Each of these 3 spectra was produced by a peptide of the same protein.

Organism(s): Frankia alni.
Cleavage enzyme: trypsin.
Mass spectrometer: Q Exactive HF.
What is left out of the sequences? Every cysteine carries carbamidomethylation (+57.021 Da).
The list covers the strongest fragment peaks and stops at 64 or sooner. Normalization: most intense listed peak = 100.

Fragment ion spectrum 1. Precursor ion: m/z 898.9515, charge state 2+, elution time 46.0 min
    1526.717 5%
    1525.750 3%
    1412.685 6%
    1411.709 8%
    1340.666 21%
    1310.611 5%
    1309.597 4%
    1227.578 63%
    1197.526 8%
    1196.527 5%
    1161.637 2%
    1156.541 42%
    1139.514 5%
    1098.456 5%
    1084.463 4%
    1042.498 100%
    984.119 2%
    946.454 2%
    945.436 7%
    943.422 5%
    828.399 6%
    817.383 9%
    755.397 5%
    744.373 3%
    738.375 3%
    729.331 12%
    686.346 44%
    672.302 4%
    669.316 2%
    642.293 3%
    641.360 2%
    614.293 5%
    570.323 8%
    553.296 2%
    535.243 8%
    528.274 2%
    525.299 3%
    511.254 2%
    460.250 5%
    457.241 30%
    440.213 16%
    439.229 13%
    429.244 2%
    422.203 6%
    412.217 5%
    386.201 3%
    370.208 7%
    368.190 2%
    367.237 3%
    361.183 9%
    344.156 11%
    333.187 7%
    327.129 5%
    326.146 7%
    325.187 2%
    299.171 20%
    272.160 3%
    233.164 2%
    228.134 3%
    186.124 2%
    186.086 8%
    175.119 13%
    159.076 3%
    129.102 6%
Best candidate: SAINAIANPQMPEVGER - confident, 99%
Peaks accounted for: b_2 at 159.076; y_1 at 175.119; int. NA at 186.086; int. IN at 228.134; b_3 at 272.160; int. AIN at 299.171; y_3-NH3 at 344.156; y_3 at 361.183; b_4-H2O at 368.190; int. AINA at 370.208; b_4 at 386.201; a_5 at 429.244; b_5-H2O at 439.229; b_5-NH3 at 440.213; b_5 at 457.241; y_4 at 460.250; b_6-NH3 at 553.296; b_6 at 570.323; y_11^2 at 614.293; b_7 at 641.360; y_6-NH3 at 669.316; y_6 at 686.346; b_8-NH3 at 738.375; b_8 at 755.397; y_7 at 817.383; y_8 at 945.436; y_9 at 1042.498; y_10-NH3 at 1139.514; y_10 at 1156.541; y_11 at 1227.578; y_12 at 1340.666; y_13 at 1411.709; y_14 at 1525.750

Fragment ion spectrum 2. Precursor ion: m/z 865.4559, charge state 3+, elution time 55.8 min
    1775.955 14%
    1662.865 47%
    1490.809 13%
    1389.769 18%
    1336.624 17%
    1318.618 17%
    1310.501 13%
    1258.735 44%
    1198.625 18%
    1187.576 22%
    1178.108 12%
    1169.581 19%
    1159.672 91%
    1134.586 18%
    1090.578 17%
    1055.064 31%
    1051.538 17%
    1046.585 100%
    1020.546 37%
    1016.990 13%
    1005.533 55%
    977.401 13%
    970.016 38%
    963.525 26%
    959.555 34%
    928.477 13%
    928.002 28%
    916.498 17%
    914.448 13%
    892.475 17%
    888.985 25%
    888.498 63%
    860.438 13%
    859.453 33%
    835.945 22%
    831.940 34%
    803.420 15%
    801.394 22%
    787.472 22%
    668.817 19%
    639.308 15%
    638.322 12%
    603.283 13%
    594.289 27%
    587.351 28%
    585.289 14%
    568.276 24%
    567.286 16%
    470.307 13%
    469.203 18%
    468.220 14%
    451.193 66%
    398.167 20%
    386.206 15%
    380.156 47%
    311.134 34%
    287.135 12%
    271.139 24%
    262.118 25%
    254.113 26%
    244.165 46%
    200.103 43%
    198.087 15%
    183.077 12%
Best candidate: QAAGSAVAYLGDTMVLSATTVSKQPK - confident, 99%
Peaks accounted for: b_2-NH3 at 183.077; b_2 at 200.103; y_2 at 244.165; b_3-NH3 at 254.113; b_3 at 271.139; int. AAGS at 287.135; b_4-NH3 at 311.134; b_5-NH3 at 398.167; b_6-H2O at 468.220; b_6-NH3 at 469.203; b_7-H2O at 567.286; b_7-NH3 at 568.276; b_7 at 585.289; y_5 at 587.351; b_8-H2O at 638.322; b_8-NH3 at 639.308; y_7 at 787.472; b_9-H2O at 801.394; y_15^2 at 803.420; y_16^2 at 831.940; prec-H2O^3 at 859.453; y_8 at 888.498; y_9 at 959.555; y_18^2 at 970.016; y_19^2 at 1005.533; y_10 at 1046.585; y_20^2 at 1055.064; y_21^2 at 1090.578; y_11 at 1159.672; b_13-H2O at 1187.576; y_12 at 1258.735; b_14-H2O at 1318.618; b_14 at 1336.624; y_13 at 1389.769; y_14 at 1490.809; y_16 at 1662.865; y_17 at 1775.955

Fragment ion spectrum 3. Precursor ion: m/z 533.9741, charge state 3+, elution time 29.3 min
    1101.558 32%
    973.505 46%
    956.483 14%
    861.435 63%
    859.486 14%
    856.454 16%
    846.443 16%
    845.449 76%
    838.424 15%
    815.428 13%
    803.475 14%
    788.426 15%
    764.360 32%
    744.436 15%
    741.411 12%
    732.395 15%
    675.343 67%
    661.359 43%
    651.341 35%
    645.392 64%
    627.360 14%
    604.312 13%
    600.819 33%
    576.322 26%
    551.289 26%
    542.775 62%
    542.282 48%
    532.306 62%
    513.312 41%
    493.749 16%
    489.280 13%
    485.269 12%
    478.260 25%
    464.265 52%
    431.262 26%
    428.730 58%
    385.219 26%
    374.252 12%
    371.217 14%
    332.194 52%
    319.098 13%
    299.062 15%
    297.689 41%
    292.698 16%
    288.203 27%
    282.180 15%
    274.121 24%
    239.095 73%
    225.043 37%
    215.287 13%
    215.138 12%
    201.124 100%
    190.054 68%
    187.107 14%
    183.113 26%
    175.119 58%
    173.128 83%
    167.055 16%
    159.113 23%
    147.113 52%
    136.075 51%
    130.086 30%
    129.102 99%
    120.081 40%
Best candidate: RVEKVEDVLTVGQK - confident, 99%
Peaks accounted for: b_2-NH3^2 at 120.081; y_1-H2O at 129.102; y_1-NH3 at 130.086; y_1 at 147.113; b_5-H2O^2 at 297.689; y_3 at 332.194; b_6^2 at 371.217; b_3 at 385.219; b_7^2 at 428.730; y_4 at 431.262; b_8^2 at 478.260; b_4 at 513.312; y_5 at 532.306; b_10-H2O^2 at 576.322; y_6 at 645.392; b_7 at 856.454; y_8 at 859.486
Probably co-isolated: LSVTVQQGIADDKAR/3 at m/z 534.29, with y_1 at 175.119; b_2 at 201.124; y_3 at 374.252; y_4 at 489.280; y_6 at 675.343; y_7 at 788.426; y_8 at 845.449; y_9 at 973.505; y_10 at 1101.558

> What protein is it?
Polyribonucleotide nucleotidyltransferase (pnp, Q0RDT1).

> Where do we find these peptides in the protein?
QAAGSAVAYLGDTMVLSATTVSKQPK (31-56), SAINAIANPQMPEVGER (633-649), RVEKVEDVLTVGQK (687-700).

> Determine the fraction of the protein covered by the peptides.
The protein has 729 residues and they cover 57 of them (8%).